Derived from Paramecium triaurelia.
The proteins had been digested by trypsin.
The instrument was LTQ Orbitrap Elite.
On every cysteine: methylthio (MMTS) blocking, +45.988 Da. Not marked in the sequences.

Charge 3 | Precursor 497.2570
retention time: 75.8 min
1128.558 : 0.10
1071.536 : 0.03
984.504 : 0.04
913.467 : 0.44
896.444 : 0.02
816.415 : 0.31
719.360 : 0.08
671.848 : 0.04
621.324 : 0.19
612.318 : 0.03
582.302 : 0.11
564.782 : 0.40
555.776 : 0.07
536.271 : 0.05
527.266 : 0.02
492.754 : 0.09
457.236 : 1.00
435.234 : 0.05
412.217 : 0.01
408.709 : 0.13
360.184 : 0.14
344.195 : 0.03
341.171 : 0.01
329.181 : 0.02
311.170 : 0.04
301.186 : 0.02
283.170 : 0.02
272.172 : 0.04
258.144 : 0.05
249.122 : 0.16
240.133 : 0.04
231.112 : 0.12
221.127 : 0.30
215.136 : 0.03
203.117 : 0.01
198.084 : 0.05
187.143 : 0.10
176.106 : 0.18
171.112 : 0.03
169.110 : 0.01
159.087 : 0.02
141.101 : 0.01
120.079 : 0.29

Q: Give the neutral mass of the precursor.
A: Applying (m/z − 1.00728) × 3 yields 1488.749 Da.

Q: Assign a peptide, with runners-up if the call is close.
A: FTLGSAPPHFYPR [0.99]

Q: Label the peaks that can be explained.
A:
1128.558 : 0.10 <y10>
1071.536 : 0.03 <y9>
984.504 : 0.04 <y8>
913.467 : 0.44 <y7>
896.444 : 0.02 <y7-NH3>
816.415 : 0.31 <y6>
719.360 : 0.08 <y5>
671.848 : 0.04 <y12++>
621.324 : 0.19 <y11++>
612.318 : 0.03 <y11-H2O++>
582.302 : 0.11 <y4>
564.782 : 0.40 <y10++>
555.776 : 0.07 <y10-H2O++>
536.271 : 0.05 <y9++>
527.266 : 0.02 <y9-H2O++>
492.754 : 0.09 <y8++>
457.236 : 1.00 <y7++>
435.234 : 0.05 <y3>
412.217 : 0.01 <none>
408.709 : 0.13 <y6++>
360.184 : 0.14 <y5++>
344.195 : 0.03 <b3-H2O>
341.171 : 0.01 <none>
329.181 : 0.02 <int LGSA>
311.170 : 0.04 <none>
301.186 : 0.02 <none>
283.170 : 0.02 <none>
272.172 : 0.04 <y2>
258.144 : 0.05 <int LGS>
249.122 : 0.16 <b2>
240.133 : 0.04 <int LGS-H2O>
231.112 : 0.12 <b2-H2O>
221.127 : 0.30 <a2>
215.136 : 0.03 <none>
203.117 : 0.01 <none>
198.084 : 0.05 <none>
187.143 : 0.10 <none>
176.106 : 0.18 <none>
171.112 : 0.03 <int LG>
169.110 : 0.01 <none>
159.087 : 0.02 <none>
141.101 : 0.01 <none>
120.079 : 0.29 <immonium F>

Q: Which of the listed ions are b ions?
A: b2.

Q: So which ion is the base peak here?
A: Ion: y7++. m/z: 457.236. Corresponds to the last 7 residues (PPHFYPR), charge 2+.

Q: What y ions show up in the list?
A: y2, y3, y4, y5, y6, y7, y8, y9, y10, y11 and y12.

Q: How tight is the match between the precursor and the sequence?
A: Using the theoretical m/z of 497.2577, one obtains an error of -1.5 ppm.